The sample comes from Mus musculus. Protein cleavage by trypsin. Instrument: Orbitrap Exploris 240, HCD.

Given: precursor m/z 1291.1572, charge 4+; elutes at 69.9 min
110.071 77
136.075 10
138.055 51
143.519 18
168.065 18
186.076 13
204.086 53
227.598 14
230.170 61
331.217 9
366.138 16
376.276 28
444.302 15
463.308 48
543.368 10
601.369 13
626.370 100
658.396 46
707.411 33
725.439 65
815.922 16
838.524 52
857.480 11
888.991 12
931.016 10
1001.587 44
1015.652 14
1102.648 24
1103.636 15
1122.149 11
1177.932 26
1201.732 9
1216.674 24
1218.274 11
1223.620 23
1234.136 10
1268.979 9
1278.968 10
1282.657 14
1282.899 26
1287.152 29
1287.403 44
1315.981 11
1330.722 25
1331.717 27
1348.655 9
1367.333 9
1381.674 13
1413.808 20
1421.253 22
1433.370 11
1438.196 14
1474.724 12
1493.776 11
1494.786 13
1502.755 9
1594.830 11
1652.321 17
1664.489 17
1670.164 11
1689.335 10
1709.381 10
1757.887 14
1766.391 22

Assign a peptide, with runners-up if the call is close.
[TMT6plex]-TLVDK[TMT6plex]WPDFNTVVIRPQEEDMTDDLDHYNNTYLVYSK[TMT6plex] (very high, 99%)

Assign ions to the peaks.
y_1: 376.28
y_2: 463.31
y_3: 626.37
y_4: 725.44
y_5: 838.52
y_6: 1001.59
y_8: 1216.67
y_9: 1330.72
y_10: 1493.78
y_11++: 815.92
b_1: 331.22
b_2: 444.30
b_3: 543.37
b_4: 658.40
b_5: 1015.65
b_6: 1201.73
b_6++: 601.37
b_8: 1413.81
b_8++: 707.41
b_15++: 1122.15
b_20++: 1421.25
b_23++: 1594.83
b_24++: 1652.32
b_26++: 1766.39
b_26+++: 1177.93
b_27+++: 1223.62
b_29+++: 1315.98
b_26-NH3++: 1757.89
immonium H: 110.07
immonium Y: 136.08
cleaved tag: 230.17
y_9 iso1: 1331.72
y_10 iso1: 1494.79